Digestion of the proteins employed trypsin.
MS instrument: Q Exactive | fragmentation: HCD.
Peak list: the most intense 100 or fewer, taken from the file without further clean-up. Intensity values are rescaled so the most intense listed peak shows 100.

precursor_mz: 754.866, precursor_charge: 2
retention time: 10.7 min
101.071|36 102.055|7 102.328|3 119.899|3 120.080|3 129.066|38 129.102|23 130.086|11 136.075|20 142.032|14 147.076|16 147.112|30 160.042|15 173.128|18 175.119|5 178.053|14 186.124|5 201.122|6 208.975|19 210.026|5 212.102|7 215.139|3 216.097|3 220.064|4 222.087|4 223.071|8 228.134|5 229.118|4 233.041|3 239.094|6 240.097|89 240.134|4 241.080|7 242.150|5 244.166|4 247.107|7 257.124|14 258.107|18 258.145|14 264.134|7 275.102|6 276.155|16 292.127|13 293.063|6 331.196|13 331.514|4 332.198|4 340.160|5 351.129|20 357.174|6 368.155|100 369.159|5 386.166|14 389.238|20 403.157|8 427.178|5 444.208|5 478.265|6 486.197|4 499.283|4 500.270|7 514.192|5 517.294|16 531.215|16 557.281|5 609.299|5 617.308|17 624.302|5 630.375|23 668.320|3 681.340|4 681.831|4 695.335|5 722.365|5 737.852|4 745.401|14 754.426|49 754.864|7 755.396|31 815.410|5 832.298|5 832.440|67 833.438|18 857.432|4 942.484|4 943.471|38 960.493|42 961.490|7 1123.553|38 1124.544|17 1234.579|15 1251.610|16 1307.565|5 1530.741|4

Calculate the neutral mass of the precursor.
A neutral mass of 1507.717 Da follows from (m/z − 1.00728) × 2.

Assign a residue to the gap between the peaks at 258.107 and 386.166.
The interval measures 128.059 and matches glutamine (Q), residue mass 128.059.

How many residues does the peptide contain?
The peptide is 12 residues long.

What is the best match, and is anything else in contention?
EQQYQSDLQLEK (confidence 0.99)

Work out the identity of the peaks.
101.071 = Q immonium, 102.055 = a1, 129.102 = y1-H2O, 130.086 = y1-NH3, 136.075 = Y immonium, 147.112 = y1, 201.122 = DL-CO internal, 216.097 = QS internal, 229.118 = DL internal, 240.097 = b2-H2O, 241.080 = b2-NH3, 242.150 = LQ internal, 257.124 = QQ internal, 258.107 = b2, 258.145 = y2-H2O, 264.134 = QY-CO internal, 276.155 = y2, 292.127 = QY internal, 357.174 = DLQ internal, 368.155 = b3-H2O, 369.159 = b3-H2O iso1, 386.166 = b3, 389.238 = y3, 444.208 = QSDL internal, 499.283 = y4-H2O, 500.270 = y4-NH3, 517.294 = y4, 531.215 = b4-H2O, 617.308 = y10-H2O^2, 630.375 = y5, 681.340 = y11-H2O^2, 681.831 = y11-NH3^2, 745.401 = y6, 754.864 = parent^2, 815.410 = y7-NH3, 832.440 = y7, 833.438 = y7 iso1, 942.484 = y8-H2O, 943.471 = y8-NH3, 960.493 = y8, 961.490 = y8 iso1, 1123.553 = y9, 1234.579 = y10-NH3, 1251.610 = y10